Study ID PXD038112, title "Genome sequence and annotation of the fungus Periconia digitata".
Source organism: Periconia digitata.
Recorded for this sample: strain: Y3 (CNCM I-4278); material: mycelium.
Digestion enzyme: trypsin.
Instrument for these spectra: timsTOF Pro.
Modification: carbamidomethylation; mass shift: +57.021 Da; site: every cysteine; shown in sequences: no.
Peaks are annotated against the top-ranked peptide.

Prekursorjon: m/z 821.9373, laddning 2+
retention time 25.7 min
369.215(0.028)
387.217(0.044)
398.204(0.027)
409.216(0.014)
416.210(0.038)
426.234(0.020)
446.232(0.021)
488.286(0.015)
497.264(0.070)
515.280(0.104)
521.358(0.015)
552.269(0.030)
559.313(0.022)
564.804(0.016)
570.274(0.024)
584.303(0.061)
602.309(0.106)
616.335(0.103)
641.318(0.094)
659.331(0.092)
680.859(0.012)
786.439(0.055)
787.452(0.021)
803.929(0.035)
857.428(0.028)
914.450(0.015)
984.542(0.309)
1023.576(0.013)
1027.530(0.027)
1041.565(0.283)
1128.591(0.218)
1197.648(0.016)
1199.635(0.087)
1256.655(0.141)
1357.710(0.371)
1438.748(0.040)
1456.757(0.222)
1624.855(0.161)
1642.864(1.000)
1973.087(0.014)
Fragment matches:
1642.864 → p
1357.710 → y15
984.542 → y10
1041.565 → y11
1456.757 → y16
1128.591 → y12
1256.655 → y14
602.309 → b7
515.280 → b6
616.335 → y6
641.318 → b8-H2O
659.331 → b8
1199.635 → y13
497.264 → b6-H2O
584.303 → b7-H2O
786.439 → y8
387.217 → b4
1438.748 → y16-H2O
369.215 → b4-H2O
857.428 → b10
1027.530 → b12
559.313 → y5
446.232 → y4
426.234 → b5-H2O
1197.648 → b14
564.804 → y12++
914.450 → b11
Ranking:
1. SVVTGASGPTGIGIEAAR, probability 99%
Theoretical neutral mass: 1641.8686 Da
Mass error: -5.2 ppm
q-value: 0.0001
Protein match: NADP-dependent mannitol dehydrogenase (PDIGIT_LOCUS2583, A0A9W4U528)
Position in protein: 22-39
Measured neutral mass: 1641.860 Da